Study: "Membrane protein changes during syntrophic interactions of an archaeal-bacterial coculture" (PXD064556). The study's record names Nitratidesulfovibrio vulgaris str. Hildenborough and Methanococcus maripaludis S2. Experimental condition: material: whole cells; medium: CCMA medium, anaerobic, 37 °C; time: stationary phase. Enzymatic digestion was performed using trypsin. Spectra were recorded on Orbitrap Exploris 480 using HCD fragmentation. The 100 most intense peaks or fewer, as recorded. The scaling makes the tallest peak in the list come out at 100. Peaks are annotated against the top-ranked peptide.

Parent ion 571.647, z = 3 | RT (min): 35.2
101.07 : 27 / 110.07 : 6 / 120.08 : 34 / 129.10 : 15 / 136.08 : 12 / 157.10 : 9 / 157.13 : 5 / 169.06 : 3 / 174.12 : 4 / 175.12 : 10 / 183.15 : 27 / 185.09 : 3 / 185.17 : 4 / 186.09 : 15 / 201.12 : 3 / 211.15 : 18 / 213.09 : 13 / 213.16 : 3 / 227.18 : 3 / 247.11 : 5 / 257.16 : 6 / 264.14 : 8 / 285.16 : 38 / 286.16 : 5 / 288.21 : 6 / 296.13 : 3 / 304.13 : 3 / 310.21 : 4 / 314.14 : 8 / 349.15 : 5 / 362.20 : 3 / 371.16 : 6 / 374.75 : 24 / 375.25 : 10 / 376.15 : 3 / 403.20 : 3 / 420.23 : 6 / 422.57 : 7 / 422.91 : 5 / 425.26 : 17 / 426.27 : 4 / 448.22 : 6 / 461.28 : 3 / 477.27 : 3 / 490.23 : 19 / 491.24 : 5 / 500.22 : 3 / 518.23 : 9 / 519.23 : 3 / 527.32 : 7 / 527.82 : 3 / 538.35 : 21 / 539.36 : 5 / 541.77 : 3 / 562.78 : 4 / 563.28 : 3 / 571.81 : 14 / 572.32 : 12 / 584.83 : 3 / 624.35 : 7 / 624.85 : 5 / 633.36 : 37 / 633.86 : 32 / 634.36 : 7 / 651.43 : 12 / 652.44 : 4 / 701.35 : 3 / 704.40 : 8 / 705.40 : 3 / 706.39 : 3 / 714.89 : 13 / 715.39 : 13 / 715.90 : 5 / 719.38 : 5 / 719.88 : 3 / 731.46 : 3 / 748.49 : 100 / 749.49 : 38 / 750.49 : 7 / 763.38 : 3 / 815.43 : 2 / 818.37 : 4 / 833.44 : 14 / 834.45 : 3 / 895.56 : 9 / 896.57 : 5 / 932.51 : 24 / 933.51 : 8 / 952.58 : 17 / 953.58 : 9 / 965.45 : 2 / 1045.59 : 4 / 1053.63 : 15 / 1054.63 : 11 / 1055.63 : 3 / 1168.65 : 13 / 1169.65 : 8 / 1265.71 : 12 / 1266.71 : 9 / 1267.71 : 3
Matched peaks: Q immonium = 101.07; H immonium = 110.07; F immonium = 120.08; a2 = 129.10; Y immonium = 136.08; b2 = 157.10; y1 = 175.12; int(PL-CO) = 183.15; int(PD-CO) = 185.09; int(GQ) = 186.09; int(PL) = 211.15; int(PD) = 213.09; int(LL) = 227.18; a3 = 257.16; b3 = 285.16; b3 isotope = 286.16; y2 = 288.21; int(PDT-H2O) = 296.13; int(PDT) = 314.14; int(GQY) = 349.15; int(PDTG) = 371.16; y6++ = 374.75; y6++ isotope = 375.25; int(YPD) = 376.15; int(TGFP) = 403.20; a4 = 420.23; y3 = 425.26; y3 isotope = 426.27; b4 = 448.22; int(PDTGF) = 518.23; int(PDTGF) isotope = 519.23; y9++ = 527.32; y9++ isotope = 527.82; y4 = 538.35; y4 isotope = 539.36; y10++ = 584.83; y11-H2O++ = 624.35; y11-H2O++ isotope = 624.85; y11++ = 633.36; y11++ isotope = 633.86; y11++ 2nd isotope = 634.36; y5 = 651.43; y5 isotope = 652.44; y12++ = 714.89; y12++ isotope = 715.39; y12++ 2nd isotope = 715.90; y6-NH3 = 731.46; y6 = 748.49; y6 isotope = 749.49; y6 2nd isotope = 750.49; b8 = 818.37; y7 = 895.56; y7 isotope = 896.57; y8 = 952.58; y8 isotope = 953.58; b9 = 965.45; y9 = 1053.63; y9 isotope = 1054.63; y9 2nd isotope = 1055.63; y10 = 1168.65; y10 isotope = 1169.65; y11 = 1265.71; y11 isotope = 1266.71; y11 2nd isotope = 1267.71
Peptide candidates:
1. VGQYPDTGFPLLHLR (very high, 99%)
Theoretical neutral mass: 1711.9046 Da
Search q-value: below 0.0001
From protein: YkgJ family cysteine cluster protein (DVU_0143, Q72FS0)
Location: 74-88